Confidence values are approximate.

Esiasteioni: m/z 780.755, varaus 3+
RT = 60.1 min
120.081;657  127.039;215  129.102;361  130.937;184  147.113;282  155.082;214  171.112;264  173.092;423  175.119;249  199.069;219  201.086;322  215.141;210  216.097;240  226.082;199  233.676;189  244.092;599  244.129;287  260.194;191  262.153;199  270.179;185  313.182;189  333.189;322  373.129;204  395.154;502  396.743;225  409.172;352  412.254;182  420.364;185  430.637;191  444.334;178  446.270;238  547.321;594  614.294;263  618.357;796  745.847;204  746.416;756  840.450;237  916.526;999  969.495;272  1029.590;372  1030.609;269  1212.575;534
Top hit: NEELIRVDQDVLGLQATLASR
Conf.: 0.99
PTMs: none
Calculated mass: 2339.2445 Da
Intensity explained: 59%
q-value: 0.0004
Order not fixed by the main ion series: N1-E2, L4-D8, Q9-D10, G13-L14
Peak annotations:
175.119  y1
262.153  y2
333.189  y3
446.270  y4
547.321  y5
618.357  y6
746.416  y7
916.526  y9
1029.590  y10
244.092  b2
373.129  b3
969.495  b8
1212.575  b10
226.082  b2-H2O
216.097  a2
155.082  int(AT-H2O)
171.112  int(LG)
173.092  int(AT)
215.141  int(TL)
270.179  int(VLG)
412.254  int(LGLQ)

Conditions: The sample: material: conidial surface peptides (trypsin shaving); medium: potato dextrose agar. Digestion protease: trypsin. What were the spectra measured on? Q Exactive HF.